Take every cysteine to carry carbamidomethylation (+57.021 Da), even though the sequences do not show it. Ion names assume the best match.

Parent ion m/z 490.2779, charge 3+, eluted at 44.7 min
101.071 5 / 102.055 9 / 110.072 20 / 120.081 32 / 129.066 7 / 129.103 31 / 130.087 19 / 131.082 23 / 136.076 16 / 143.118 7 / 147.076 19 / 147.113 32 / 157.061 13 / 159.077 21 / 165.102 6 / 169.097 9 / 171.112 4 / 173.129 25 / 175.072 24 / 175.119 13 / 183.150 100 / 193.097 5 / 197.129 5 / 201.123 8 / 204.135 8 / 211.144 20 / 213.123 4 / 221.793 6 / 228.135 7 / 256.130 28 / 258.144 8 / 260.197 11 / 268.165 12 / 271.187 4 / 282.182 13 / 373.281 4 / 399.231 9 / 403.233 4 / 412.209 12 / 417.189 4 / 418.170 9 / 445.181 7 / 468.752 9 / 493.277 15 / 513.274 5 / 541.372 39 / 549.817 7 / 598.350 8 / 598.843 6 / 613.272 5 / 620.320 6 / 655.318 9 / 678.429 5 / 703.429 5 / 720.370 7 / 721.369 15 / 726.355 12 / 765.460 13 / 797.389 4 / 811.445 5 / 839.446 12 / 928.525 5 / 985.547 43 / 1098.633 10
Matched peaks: immonium H at 110.072, y1-H2O at 129.103, y1-NH3 at 130.087, immonium Y at 136.076, a2 at 147.076, y1 at 147.113, b2-H2O at 157.061, b2 at 175.072, b3-H2O at 256.130, y2 at 260.197, int(PIG) at 268.165, y5++ at 271.187, int(PAL) at 282.182, y3 at 373.281, y11+++ at 399.231, int(GYSH) at 445.181, y9++ at 493.277, y5 at 541.372, y10++ at 549.817, y11++ at 598.350, int(PIGYSH) at 655.318, y6 at 678.429, y7 at 765.460, y8 at 928.525, y9 at 985.547, y10 at 1098.633
First choice: SSVPIGYSHPALLK
Est. probability: 99%
Mods: none
Calculated monoisotopic mass: 1467.8086 Da
Cleavages seen: 11 of 13
Protein match: 4-aminobutyrate aminotransferase, mitochondrial (ABAT, P80404)
Neutral mass: 1467.812 Da
Residues whose order the peaks leave open: P10-A11

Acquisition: organism=Homo sapiens. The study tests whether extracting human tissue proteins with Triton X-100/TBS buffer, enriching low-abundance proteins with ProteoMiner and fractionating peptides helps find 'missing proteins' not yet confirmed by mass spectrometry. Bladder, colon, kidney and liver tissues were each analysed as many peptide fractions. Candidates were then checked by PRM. The fragments were produced by HCD.